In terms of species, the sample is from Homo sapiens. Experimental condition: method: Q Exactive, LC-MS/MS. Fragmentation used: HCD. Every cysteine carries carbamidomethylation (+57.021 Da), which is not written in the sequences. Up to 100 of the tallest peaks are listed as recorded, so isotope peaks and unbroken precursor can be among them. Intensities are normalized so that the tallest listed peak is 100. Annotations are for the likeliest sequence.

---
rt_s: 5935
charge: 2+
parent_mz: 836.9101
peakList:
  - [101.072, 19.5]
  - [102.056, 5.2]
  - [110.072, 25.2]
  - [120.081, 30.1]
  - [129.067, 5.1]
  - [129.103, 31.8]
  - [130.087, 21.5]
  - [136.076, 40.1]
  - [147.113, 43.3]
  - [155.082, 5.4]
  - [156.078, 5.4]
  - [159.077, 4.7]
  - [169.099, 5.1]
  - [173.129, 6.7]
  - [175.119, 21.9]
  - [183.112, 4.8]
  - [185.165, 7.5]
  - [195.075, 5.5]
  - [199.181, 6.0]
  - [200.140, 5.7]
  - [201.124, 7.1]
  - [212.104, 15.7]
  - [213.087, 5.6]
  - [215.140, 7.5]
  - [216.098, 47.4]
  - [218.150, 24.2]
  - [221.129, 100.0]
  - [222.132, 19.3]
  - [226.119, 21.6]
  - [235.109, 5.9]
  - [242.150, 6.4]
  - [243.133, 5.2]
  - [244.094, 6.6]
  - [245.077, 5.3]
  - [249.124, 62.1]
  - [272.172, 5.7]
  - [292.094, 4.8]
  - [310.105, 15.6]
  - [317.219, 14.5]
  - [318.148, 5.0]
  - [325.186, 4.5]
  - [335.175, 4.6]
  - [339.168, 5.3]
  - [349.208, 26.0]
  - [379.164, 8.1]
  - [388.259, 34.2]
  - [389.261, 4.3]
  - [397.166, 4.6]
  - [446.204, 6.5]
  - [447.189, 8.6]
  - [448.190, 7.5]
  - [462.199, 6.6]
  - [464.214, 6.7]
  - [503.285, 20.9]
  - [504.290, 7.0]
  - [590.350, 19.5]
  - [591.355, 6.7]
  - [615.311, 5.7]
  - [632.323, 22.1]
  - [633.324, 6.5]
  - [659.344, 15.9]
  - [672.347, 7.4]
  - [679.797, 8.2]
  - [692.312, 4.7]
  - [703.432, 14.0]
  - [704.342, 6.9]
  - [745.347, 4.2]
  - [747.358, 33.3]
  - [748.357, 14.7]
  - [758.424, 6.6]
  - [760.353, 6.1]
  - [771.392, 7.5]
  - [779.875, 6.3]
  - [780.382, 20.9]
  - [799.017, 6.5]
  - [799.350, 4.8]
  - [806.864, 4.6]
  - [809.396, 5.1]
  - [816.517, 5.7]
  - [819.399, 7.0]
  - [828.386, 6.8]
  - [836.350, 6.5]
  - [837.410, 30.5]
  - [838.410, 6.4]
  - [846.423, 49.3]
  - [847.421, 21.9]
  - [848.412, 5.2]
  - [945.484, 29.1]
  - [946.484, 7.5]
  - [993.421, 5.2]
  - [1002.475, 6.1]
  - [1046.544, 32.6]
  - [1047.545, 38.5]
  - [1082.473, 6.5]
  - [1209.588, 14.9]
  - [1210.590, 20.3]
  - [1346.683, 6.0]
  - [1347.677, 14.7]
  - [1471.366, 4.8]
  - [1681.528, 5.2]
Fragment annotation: y1 at 147.11, y2 at 218.15, y3 at 317.22, y4 at 388.26, y5 at 503.29, y6 at 632.32, y7 at 747.36, y8 at 846.42, y9 at 945.48, y10 at 1046.54, y11 at 1209.59, b2 at 249.12, b4 at 464.21, y1-H2O at 129.10, y1-NH3 at 130.09, y2-H2O at 200.14, y2-NH3 at 201.12, y6-NH3 at 615.31, y13-NH3++ at 704.34, b3-H2O at 318.15, b4-H2O at 446.20, b4-NH3 at 447.19, b7-H2O at 809.40, a2 at 221.13, parent-NH3++ at 828.39, internal-SQ at 216.10, internal-FS at 235.11, internal-AVA at 242.15, internal-DE at 245.08, internal-SQY at 379.16, imm. Q at 101.07, imm. E at 102.06, imm. F at 120.08, imm. Y at 136.08, a2 M+1 at 222.13, y4 M+1 at 389.26, y5 M+1 at 504.29, y6 M+1 at 633.32, y7 M+1 at 748.36, y8 M+1 at 847.42, y9 M+1 at 946.48, y10 M+1 at 1047.55, y11 M+1 at 1210.59
Sequence: TFSQYTVVDEN[Deamidated]AVAK (high)
Modified residues: deamidation on N11 | Calculated mass: 1671.7992 Da | Error: +3.9 ppm | Intensity explained: 64% | Bond coverage: 12 of 14 | Observed mass: 1671.806 Da | Order taken from the database: T1-F2, S3-Q4